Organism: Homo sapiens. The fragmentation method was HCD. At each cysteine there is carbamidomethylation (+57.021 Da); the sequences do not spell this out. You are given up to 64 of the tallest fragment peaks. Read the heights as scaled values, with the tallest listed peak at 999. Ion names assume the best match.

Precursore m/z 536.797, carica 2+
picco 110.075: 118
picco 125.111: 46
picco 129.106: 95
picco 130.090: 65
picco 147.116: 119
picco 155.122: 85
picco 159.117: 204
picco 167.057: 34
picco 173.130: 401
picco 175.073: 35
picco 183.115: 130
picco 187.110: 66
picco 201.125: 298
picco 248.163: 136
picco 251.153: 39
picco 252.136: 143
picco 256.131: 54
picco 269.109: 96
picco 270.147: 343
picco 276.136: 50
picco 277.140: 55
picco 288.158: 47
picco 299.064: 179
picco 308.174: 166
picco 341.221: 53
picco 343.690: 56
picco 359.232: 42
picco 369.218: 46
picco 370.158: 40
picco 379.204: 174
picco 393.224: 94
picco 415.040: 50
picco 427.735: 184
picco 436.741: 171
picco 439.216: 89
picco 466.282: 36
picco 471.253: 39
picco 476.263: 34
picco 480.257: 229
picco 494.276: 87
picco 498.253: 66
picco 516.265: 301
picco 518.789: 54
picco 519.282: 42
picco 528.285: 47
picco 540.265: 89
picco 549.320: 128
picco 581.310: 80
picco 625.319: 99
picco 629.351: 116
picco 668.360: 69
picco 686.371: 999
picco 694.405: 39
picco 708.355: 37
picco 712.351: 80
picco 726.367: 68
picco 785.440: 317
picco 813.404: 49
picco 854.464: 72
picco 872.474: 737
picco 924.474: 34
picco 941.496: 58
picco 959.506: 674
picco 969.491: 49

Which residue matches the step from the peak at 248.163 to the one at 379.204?
Measured gap 131.041 versus residue mass 131.040: a match to methionine (M).

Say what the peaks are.
y1	147.116
y2	248.163
y3	379.204
y4	516.265
y5	629.351
y6	686.371
y6^2	343.690
y7	785.440
y7^2	393.224
y8	872.474
y8^2	436.741
y9	959.506
y9^2	480.257
b2	201.125
b3	288.158
y1-NH3	130.090
y4-H2O	498.253
y6-H2O	668.360
y8-H2O	854.464
y8-H2O^2	427.735
y9-H2O	941.496
y9-H2O^2	471.253
b2-H2O	183.115
b3-H2O	270.147
b4-H2O	369.218
a2	173.130
parent-NH3^2	528.285
SS internal	175.073
SV internal	187.110
LH internal	251.153
HM internal	269.109
GLH internal	308.174
HMT internal	370.158
GLHM internal	439.216
imm H	110.075

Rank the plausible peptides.
LSSVGLHMTK 99%

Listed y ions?
y1, y2, y3, y4, y5, y6, y7, y8 and y9.

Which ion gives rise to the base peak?
That's y6 at m/z 686.371, in other words the last 6 residues (GLHMTK), charge 1+.